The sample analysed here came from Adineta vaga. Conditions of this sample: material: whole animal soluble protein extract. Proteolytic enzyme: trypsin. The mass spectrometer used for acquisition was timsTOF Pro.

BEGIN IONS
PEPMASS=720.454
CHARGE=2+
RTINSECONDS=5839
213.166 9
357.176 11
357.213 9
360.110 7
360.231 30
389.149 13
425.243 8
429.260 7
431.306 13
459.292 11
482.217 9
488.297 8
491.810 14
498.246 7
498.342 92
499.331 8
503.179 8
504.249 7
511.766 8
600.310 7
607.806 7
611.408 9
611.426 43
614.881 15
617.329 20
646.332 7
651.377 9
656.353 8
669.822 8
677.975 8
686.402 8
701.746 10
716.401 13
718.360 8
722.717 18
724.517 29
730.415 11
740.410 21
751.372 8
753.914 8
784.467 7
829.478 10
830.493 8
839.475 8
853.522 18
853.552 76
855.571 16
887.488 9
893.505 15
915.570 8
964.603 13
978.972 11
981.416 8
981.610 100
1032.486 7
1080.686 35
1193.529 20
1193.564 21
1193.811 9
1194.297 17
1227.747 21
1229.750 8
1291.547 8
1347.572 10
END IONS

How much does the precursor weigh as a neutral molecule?
1438.893 Da, found by subtracting 1.00728 from the m/z and multiplying the difference by 2.

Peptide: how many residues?
12 amino acid residues.

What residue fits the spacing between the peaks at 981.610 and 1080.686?
The spacing comes out at 99.076. That corresponds to valine (V), residue mass 99.068.

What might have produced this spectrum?
1) VLFVQELLPLLR (99%)

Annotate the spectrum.
mz,ion
498.342,y(4)
611.426,y(5)
724.517,y(6)
853.552,y(7)
981.610,y(8)
1080.686,y(9)
1227.747,y(10)
360.231,b(3)
459.292,b(4)
716.401,b(6)
829.478,b(7)
431.306,a(4)
357.176,internal VQE
504.249,internal FVQE